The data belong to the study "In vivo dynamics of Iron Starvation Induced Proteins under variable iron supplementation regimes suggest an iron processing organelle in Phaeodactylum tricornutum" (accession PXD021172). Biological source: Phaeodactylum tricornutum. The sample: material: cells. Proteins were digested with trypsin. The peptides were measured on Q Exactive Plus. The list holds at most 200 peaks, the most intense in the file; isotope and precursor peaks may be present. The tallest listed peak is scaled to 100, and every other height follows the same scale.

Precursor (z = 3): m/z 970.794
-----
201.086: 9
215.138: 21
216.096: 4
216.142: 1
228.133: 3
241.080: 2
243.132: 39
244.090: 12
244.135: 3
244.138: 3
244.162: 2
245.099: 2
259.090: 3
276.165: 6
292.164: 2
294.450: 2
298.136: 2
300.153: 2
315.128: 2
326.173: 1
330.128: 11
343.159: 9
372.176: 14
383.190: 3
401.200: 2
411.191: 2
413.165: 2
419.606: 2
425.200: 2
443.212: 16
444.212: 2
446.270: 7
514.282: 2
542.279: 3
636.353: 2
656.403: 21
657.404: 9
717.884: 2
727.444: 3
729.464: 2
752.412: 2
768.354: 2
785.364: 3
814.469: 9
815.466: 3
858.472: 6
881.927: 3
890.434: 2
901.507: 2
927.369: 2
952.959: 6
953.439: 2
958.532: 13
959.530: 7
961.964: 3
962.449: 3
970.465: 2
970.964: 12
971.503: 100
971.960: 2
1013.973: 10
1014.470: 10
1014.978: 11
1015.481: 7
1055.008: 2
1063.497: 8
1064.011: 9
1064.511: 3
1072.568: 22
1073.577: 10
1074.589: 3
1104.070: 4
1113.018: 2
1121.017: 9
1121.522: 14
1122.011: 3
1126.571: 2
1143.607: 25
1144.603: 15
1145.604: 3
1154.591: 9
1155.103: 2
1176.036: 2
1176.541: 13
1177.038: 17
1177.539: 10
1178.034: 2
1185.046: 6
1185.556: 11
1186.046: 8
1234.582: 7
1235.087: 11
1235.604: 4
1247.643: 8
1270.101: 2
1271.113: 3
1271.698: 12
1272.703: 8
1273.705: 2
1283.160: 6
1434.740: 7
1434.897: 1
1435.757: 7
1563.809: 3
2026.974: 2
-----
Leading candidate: LEEAVQDVSC[Carbamidomethyl]SEEYKANGSSAPIGITR
Confidence: 0.99
Modified residues: carbamidomethylation on C10 | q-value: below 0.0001 | Protein: AAA+ ATPase domain-containing protein (PTTT1_LOCUS27488, A0A8J9T7K3) | Protein positions: 400-426 | Species: Phaeodactylum tricornutum | Neutral mass: 2909.360 Da | Residues the ladder does not order: L1-E2, S9-C10, S11-E12, P22-I23, G24-I25, T26-R27
Labelled peaks: EA internal = 201.086 | a2 = 215.138 | QD-CO internal = 216.096 | a2 isotope = 216.142 | VQ internal = 228.133 | EE-H2O internal = 241.080 | b2 = 243.132 | QD internal = 244.090 | b2 isotope = 244.135 | b2 isotope = 244.138 | EE internal = 259.090 | y2 = 276.165 | YK internal = 292.164 | EAV internal = 300.153 | EEA internal = 330.128 | VQD internal = 343.159 | b3 = 372.176 | b4-H2O = 425.200 | b4 = 443.212 | b4 isotope = 444.212 | y4 = 446.270 | a5 = 514.282 | b5 = 542.279 | y13^2+ = 636.353 | y6 = 656.403 | y6 isotope = 657.404 | y14^2+ = 717.884 | y7 = 727.444 | b7 = 785.364 | y8 = 814.469 | y8 isotope = 815.466 | y17-NH3^2+ = 881.927 | y17^2+ = 890.434 | y9 = 901.507 | b9-H2O = 953.439 | y10 = 958.532 | y10 isotope = 959.530 | y19^2+ = 1013.973 | y19^2+ isotope = 1014.470 | y19^2+ 2nd isotope = 1014.978 | y19^2+ 3rd isotope = 1015.481 | y20-NH3^2+ = 1055.008 | y20^2+ = 1063.497 | y11 = 1072.568 | y11 isotope = 1073.577 | y11 2nd isotope = 1074.589 | y21^2+ = 1121.017 | y21^2+ isotope = 1121.522 | y12-NH3 = 1126.571 | y12 = 1143.607 | y12 isotope = 1144.603 | y12 2nd isotope = 1145.604 | y22-H2O^2+ = 1176.036 | y22-NH3^2+ = 1176.541 | y22-NH3^2+ isotope = 1177.038 | y22-NH3^2+ 2nd isotope = 1177.539 | y22-NH3^2+ 3rd isotope = 1178.034 | y22^2+ = 1185.046 | y22^2+ isotope = 1185.556 | y23^2+ = 1234.582 | y23^2+ isotope = 1235.087 | y24^2+ = 1270.101 | y13 = 1271.698 | y13 isotope = 1272.703 | y13 2nd isotope = 1273.705 | y15 = 1563.809